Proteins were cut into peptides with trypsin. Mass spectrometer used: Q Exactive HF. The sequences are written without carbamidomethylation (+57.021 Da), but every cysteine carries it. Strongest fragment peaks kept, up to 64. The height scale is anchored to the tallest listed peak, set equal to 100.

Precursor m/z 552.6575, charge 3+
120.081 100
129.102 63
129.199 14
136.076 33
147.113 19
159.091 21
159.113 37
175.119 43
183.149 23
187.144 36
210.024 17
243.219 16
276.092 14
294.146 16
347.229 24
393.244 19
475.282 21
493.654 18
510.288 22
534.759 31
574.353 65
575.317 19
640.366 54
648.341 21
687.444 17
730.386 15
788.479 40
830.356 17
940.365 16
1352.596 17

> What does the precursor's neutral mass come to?
Result 1654.951 Da; calc: (m/z − 1.00728) × 3.

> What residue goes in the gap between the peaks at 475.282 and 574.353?
Gap of 99.071 observed, consistent with residue mass 99.068 for valine (V).

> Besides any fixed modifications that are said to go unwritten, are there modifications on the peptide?
No, none.

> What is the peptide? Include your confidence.
SVKPLDVETIVQSLK (very strong, 99%)

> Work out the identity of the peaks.
129.102 -> y1-H2O, 147.113 -> y1, 159.113 -> a2, 347.229 -> y3, 475.282 -> y4, 574.353 -> y5, 640.366 -> b6, 687.444 -> y6, 788.479 -> y7

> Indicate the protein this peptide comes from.
Pyruvate dehydrogenase E1 component subunit beta (ASPBRDRAFT_119327, A0A1L9UUK3), residues 289 to 303.

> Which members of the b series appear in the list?
b6.